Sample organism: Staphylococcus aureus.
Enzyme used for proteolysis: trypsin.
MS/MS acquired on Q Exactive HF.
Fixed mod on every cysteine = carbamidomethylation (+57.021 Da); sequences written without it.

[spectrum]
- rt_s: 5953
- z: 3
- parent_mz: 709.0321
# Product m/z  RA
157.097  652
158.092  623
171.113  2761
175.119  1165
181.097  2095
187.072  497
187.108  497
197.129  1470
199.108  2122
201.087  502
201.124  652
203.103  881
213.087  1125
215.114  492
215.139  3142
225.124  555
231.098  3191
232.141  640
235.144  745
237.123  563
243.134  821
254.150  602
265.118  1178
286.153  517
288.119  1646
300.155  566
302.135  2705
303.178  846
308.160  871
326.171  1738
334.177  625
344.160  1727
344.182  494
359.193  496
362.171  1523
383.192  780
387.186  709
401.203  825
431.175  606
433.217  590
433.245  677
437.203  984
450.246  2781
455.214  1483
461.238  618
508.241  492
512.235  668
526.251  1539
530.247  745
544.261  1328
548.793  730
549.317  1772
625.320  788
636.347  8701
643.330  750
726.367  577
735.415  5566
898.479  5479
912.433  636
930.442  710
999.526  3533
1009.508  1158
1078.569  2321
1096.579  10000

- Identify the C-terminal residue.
  R = arginine.

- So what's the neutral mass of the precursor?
  2124.074 Da, i.e. (m/z − 1.00728) × 3.

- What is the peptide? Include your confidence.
  EITEAVTEGVPTYVSVFAGR (99%)

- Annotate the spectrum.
  175.119 -> y1 | 232.141 -> y2 | 303.178 -> y3 | 450.246 -> y4 | 549.317 -> y5 | 636.347 -> y6 | 735.415 -> y7 | 898.479 -> y8 | 999.526 -> y9 | 1096.579 -> y10 | 548.793 -> y10++ | 243.134 -> b2 | 344.182 -> b3 | 544.261 -> b5 | 643.330 -> b6 | 930.442 -> b9 | 158.092 -> y1-NH3 | 215.114 -> y2-NH3 | 286.153 -> y3-NH3 | 433.217 -> y4-NH3 | 1078.569 -> y10-H2O | 225.124 -> b2-H2O | 326.171 -> b3-H2O | 455.214 -> b4-H2O | 526.251 -> b5-H2O | 625.320 -> b6-H2O | 726.367 -> b7-H2O | 912.433 -> b9-H2O | 215.139 -> a2 | 157.097 -> internal GV | 171.113 -> internal AV | 181.097 -> internal PT-H2O | 187.072 -> internal EG | 187.108 -> internal VS | 197.129 -> internal VP | 199.108 -> internal PT | 201.087 -> internal EA | 201.124 -> internal VT | 203.103 -> internal TE-CO | 213.087 -> internal TE-H2O | 231.098 -> internal TE | 237.123 -> internal TY-CO | 254.150 -> internal GVP | 265.118 -> internal TY | 288.119 -> internal TEG | 300.155 -> internal EAV | 302.135 -> internal TEA | 334.177 -> internal SVF | 344.160 -> internal PTY-H2O | 362.171 -> internal PTY | 383.192 -> internal EGVP | 387.186 -> internal VTEG | 401.203 -> internal TEAV | 433.245 -> internal VSVF | 461.238 -> internal VPTY

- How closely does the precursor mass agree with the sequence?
  The error is +0.3 ppm, given a calculated m/z of 709.0319.

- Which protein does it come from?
  Transaldolase (GAY51_06155, A0A6A9GXM1), residues 128 to 147 (other genes whose proteins hold it: 4).

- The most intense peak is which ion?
  The m/z 1096.579 peak is y10, meaning the last 10 residues (PTYVSVFAGR), charge 1+.

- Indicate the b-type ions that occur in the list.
  b2, b3, b5, b6 and b9.